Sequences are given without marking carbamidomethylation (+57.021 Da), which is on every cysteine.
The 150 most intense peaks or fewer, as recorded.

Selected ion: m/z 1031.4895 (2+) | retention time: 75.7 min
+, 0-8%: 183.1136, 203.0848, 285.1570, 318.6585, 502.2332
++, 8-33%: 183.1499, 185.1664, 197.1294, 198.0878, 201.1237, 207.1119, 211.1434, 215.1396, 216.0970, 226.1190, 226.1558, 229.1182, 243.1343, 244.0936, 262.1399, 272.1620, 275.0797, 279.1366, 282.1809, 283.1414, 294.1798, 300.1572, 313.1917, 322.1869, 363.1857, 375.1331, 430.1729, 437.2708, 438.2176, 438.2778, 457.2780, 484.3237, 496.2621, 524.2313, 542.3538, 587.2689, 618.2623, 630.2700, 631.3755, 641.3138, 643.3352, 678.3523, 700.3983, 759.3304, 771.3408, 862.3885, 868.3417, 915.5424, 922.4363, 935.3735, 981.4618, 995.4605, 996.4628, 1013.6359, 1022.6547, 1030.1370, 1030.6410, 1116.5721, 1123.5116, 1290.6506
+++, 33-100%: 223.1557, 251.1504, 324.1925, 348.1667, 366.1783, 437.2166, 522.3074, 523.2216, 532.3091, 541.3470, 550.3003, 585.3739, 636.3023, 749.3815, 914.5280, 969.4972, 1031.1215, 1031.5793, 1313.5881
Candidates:
1) HLDAIQNFGAMDILCTDK: 0.99
Modifications: only the fixed ones | Monoisotopic mass: 2060.9659 Da | Share of listed intensity explained: 48% | Bonds covered: 12 of 17 | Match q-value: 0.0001 | Observed mass: 2060.964 Da
Ion assignments: y2 (262.1399), y3 (363.1857), y4 (523.2216), y5 (636.3023), y6 (749.3815), y8 (995.4605), y10 (1123.5116), b2 (251.1504), b3 (366.1783), b4 (437.2166), b5 (550.3003), b6 (678.3523), b12 (1313.5881), b3-H2O (348.1667), b8-NH3 (922.4363), a2 (223.1557), a5 (522.3074), LD-CO internal (201.1237), AM internal (203.0848), LD internal (229.1182), LDA internal (300.1572), GAMD internal (375.1331), DILC internal (502.2332), b4 iso1 (438.2176), y8 iso1 (996.4628)

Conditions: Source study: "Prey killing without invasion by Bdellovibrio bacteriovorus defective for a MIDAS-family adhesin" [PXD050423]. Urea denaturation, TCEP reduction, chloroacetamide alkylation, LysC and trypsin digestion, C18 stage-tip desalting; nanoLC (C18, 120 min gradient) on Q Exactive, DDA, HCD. The sample: organism: Escherichia coli prey with Bdellovibrio bacteriovorus predator; strain: B. bacteriovorus HD100 Δbd0875 on E. coli S17-1; material: empty bdelloplasts enriched by Percoll gradient; genotype: predator deletion of bd0875 (MIDAS adhesin). The proteins were cleaved with trypsin. Acquired on Q Exactive with HCD.